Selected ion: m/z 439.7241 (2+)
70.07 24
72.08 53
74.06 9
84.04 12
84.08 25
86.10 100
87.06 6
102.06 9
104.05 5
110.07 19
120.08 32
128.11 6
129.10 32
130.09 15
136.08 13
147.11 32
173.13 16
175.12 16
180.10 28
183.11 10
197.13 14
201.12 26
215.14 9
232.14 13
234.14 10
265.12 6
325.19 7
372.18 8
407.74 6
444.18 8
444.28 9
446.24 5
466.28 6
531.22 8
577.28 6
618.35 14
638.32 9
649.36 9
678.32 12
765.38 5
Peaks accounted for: 72.08 is imm. V; 74.06 is imm. T; 104.05 is imm. M; 173.13 is a2; 175.12 is y1; 183.11 is b2-H2O; 201.12 is b2; 232.14 is y2; 446.24 is y4; 577.28 is y5; 678.32 is y6
Match: VTTMVDGR
Probability: 99%
Not ruled out: none
Elemental formula: C35H63N11O13S
Bond coverage: 5 of 7
Species: Homo sapiens
Neutral mass: 877.434 Da

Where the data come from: Species listed for the study: Homo sapiens and Mus musculus. The sample was digested using trypsin. Instrument for these spectra: Q Exactive.